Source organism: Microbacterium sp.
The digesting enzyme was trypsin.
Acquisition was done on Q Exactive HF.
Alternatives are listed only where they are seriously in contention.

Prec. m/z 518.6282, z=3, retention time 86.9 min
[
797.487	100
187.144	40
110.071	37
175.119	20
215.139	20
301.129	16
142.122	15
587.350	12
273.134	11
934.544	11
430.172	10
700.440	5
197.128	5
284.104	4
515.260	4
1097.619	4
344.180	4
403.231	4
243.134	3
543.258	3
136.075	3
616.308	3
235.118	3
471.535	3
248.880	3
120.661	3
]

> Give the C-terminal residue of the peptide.
Arginine (R).

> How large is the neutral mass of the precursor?
1552.863 Da, from (m/z − 1.00728) × 3.

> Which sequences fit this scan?
ITLEYHPIAILDR
Probability correct: 0.99

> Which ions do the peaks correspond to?
Imm-H 110.071
Imm-Y 136.075
y1 175.119
a2 187.144
b2-H2O 197.128
b2 215.139
int(HP) 235.118
int(LE) 243.134
int(YH-CO) 273.134
int(YH) 301.129
int(TLE) 344.180
y3 403.231
int(EYH) 430.172
int(LEYH) 543.258
y5 587.350
y6 700.440
y7 797.487
y8 934.544
y9 1097.619

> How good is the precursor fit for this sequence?
By calculation the m/z is 518.6277, which means an error of +0.9 ppm.